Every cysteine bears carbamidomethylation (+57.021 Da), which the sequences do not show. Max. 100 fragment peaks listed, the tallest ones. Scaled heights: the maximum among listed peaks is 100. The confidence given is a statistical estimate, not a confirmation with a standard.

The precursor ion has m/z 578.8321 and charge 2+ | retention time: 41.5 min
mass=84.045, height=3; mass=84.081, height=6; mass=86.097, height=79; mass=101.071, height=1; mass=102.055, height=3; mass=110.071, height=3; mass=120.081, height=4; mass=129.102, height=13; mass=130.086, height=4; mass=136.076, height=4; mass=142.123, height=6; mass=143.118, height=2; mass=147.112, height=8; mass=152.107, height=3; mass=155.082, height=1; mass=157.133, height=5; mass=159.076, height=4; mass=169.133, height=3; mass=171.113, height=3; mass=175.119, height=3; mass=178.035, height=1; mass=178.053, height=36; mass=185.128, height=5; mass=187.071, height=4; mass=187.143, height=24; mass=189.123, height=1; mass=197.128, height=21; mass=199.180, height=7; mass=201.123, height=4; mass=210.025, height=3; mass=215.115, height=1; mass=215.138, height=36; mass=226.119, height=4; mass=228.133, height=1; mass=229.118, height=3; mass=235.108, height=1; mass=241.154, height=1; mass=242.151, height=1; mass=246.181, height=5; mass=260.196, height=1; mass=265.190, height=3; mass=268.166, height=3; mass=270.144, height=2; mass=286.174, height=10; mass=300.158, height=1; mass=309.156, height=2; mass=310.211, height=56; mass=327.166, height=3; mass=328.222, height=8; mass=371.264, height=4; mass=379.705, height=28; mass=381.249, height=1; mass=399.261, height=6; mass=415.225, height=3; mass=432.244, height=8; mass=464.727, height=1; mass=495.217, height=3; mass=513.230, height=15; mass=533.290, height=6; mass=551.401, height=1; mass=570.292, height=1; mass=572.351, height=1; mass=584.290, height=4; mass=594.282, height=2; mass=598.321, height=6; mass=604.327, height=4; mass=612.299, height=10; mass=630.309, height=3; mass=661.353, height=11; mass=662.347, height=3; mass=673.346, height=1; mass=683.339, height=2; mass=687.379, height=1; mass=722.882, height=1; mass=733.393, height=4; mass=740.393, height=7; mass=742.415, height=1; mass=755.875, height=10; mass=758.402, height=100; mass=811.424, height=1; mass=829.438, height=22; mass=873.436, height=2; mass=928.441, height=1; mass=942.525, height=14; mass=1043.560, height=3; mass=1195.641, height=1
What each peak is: 147.112 y1 | 246.181 y2 | 432.244 y4 | 533.290 y5 | 604.327 y6 | 661.353 y7 | 758.402 y8 | 379.705 y8++ | 829.438 y9 | 415.225 y9++ | 942.525 y10 | 1043.560 y11 | 215.138 b2 | 328.222 b3 | 399.261 b4 | 129.102 y1-H2O | 130.086 y1-NH3 | 740.393 y8-H2O | 811.424 y9-H2O | 197.128 b2-H2O | 310.211 b3-H2O | 381.249 b4-H2O | 187.143 a2 | 371.264 a4 | 155.082 int. PG | 157.133 int. LA-CO | 159.076 int. TG | 185.128 int. LA | 187.071 int. GE | 201.123 int. EV-CO | 226.119 int. APG | 229.118 int. EV | 268.166 int. TLA-H2O | 286.174 int. TLA | 327.166 int. PGAT | 513.230 int. PGATGE | 84.045 imm E-H2O | 84.081 imm K-NH3 | 86.097 imm L/I | 102.055 imm E
Proposed peptide: LTLAPGATGEVK (confidence 99%)
Calculated monoisotopic mass: 1155.6499 Da
Bonds covered: 10 of 11
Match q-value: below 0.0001
Neutral mass: 1155.650 Da

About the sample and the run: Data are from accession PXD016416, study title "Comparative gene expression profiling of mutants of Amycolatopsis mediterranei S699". Sampled organism(s): Amycolatopsis mediterranei S699. The peptides result from digestion with trypsin. Instrument used: Q Exactive.